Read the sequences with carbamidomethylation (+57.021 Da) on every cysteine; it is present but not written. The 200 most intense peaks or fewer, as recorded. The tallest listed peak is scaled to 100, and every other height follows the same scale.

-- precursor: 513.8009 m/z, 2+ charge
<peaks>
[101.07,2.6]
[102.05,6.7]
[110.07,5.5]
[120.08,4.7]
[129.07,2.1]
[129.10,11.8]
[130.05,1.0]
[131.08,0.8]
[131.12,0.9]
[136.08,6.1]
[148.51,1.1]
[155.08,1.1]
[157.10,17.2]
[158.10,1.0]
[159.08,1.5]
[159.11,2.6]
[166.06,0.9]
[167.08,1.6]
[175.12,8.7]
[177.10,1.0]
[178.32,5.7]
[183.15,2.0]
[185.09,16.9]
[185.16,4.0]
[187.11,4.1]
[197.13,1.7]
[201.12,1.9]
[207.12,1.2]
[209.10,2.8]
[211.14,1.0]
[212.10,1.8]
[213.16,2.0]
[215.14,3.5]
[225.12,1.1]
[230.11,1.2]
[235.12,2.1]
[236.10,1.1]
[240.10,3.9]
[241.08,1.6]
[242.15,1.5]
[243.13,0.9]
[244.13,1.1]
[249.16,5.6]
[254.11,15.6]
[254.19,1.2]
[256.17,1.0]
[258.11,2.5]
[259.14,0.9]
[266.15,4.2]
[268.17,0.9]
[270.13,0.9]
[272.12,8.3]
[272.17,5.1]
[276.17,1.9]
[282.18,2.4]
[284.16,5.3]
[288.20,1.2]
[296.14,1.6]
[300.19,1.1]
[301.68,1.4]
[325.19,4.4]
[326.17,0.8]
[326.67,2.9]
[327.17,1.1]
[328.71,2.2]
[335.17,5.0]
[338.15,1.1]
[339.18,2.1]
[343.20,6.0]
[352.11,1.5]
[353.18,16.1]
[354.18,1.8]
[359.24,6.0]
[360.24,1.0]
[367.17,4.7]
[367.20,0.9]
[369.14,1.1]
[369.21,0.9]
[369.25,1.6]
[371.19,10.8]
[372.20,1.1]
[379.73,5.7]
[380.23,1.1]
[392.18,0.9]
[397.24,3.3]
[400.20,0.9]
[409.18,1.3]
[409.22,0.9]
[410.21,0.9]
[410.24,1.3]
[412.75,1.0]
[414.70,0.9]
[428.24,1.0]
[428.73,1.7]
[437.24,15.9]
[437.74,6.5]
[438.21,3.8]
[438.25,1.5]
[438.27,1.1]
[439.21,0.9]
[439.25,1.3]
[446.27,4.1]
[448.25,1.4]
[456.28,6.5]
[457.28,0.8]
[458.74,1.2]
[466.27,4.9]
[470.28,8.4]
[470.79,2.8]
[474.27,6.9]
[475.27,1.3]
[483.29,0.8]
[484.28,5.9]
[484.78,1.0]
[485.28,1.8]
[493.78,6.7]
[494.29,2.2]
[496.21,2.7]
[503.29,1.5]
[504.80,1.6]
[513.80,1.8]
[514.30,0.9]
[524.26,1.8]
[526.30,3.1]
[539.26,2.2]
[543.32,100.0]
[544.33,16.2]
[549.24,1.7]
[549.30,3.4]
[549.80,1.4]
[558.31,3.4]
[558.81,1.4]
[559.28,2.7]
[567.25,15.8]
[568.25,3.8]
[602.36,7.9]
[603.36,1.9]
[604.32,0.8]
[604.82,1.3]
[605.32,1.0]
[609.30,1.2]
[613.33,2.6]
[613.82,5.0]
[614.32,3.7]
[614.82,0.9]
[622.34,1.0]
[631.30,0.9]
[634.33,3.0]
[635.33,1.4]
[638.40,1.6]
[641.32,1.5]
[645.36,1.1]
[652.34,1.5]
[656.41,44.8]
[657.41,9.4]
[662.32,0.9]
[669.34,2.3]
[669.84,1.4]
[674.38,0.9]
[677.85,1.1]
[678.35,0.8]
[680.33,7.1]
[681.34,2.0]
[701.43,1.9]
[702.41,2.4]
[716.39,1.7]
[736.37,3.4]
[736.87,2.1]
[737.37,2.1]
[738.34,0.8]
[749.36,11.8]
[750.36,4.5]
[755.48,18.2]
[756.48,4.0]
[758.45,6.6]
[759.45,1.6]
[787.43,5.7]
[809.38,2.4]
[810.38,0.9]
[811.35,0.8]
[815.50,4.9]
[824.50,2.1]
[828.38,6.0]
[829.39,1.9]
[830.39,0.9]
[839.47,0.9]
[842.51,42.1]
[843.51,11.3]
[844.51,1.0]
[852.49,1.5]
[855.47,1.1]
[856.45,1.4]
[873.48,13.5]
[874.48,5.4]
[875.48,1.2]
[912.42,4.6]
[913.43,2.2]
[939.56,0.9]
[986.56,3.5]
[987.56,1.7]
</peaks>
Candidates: {"SPSVLPGITR": "99%"}
Formula: C45H79N13O14; Precursor error: +0.3 ppm; Share of listed intensity explained: 54%; Observed mass: 1025.587 Da
Marked peaks: 155.08 is internal-PG | 157.10 is a2 | 158.10 is a2+i | 159.11 is internal-SV-CO | 167.08 is b2-H2O | 175.12 is y1 | 183.15 is internal-LP-CO | 185.09 is b2 | 185.16 is internal-VL-CO | 187.11 is internal-SV | 197.13 is internal-IT-H2O | 211.14 is internal-LP | 213.16 is internal-VL | 215.14 is internal-IT | 244.13 is a3 | 254.11 is b3-H2O | 259.14 is y2-NH3 | 266.15 is internal-PSV-H2O | 268.17 is internal-LPG | 272.12 is b3 | 272.17 is y5^2 | 276.17 is y2 | 282.18 is internal-SVL-H2O | 284.16 is internal-PSV | 300.19 is internal-SVL | 328.71 is y6^2 | 343.20 is a4 | 353.18 is b4-H2O | 354.18 is b4-H2O+i | 369.21 is internal-PGIT | 371.19 is b4 | 372.20 is b4+i | 397.24 is internal-PSVL | 412.75 is y8-H2O^2 | 446.27 is y4 | 456.28 is a5 | 457.28 is a5+i | 466.27 is b5-H2O | 470.28 is y9^2 | 470.79 is y9^2+i | 484.28 is b5 | 485.28 is b5+i | 504.80 is p-H2O^2 | 513.80 is p^2 | 514.30 is p^2+i | 526.30 is y5-NH3 | 543.32 is y5 | 544.33 is y5+i | 638.40 is y6-H2O | 656.41 is y6 | 657.41 is y6+i | 755.48 is y7 | 756.48 is y7+i | 824.50 is y8-H2O | 842.51 is y8 | 843.51 is y8+i | 844.51 is y8+2i | 939.56 is y9

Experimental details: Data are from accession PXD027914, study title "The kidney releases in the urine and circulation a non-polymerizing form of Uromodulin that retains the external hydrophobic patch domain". The sample: organism: Homo sapiens; method: Orbitrap Fusion Lumos, trypsin digest, EThcD. The sample was digested using trypsin. The peptide ions were fragmented by HCD.